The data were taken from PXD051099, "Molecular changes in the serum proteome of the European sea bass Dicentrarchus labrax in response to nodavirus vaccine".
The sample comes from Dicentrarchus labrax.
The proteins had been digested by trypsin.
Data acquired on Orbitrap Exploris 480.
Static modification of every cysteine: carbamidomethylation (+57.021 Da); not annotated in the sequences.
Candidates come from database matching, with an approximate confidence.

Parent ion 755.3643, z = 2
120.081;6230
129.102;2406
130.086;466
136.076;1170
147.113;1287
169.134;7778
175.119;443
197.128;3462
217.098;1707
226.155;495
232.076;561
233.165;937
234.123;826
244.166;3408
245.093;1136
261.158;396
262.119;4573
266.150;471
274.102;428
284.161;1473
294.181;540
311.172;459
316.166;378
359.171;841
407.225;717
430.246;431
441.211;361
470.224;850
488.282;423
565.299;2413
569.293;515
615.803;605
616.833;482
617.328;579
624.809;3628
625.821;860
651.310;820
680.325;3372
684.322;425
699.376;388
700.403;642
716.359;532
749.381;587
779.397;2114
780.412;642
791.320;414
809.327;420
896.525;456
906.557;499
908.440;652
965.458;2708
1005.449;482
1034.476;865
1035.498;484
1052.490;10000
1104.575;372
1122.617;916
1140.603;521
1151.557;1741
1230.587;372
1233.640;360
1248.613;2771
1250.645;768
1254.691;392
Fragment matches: 120.08: imm(F), 129.10: y1-H2O, 130.09: y1-NH3, 136.08: imm(Y), 147.11: y1, 169.13: internal-PV-CO, 197.13: internal-PV, 226.16: y2-H2O, 234.12: a2, 244.17: y2, 245.09: b2-NH3, 262.12: b2, 266.15: internal-PVS-H2O, 274.10: internal-SGE, 284.16: internal-PVS, 311.17: internal-NPV, 359.17: b3, 407.23: y3, 441.21: b4-NH3, 470.22: internal-PVSGE, 565.30: y5, 569.29: internal-PVSGEV, 615.80: y12-H2O^2+, 624.81: y12^2+, 680.33: y6, 779.40: y7, 908.44: y8, 965.46: y9, 1034.48: y10-H2O, 1052.49: y10, 1151.56: y11, 1248.61: y12
First choice: FNPVSGEVN[+0.9840]GTYPK - 99%
Modified residues: deamidation on N9
Molecular formula: C68H100N16O23
Calculated mass: 1508.7147 Da
Explained intensity: 79%
Backbone bonds with an ion: 11 of 13
Precursor neutral mass: 1508.714 Da
Order not fixed by the main ion series: F1-N2, G10-T11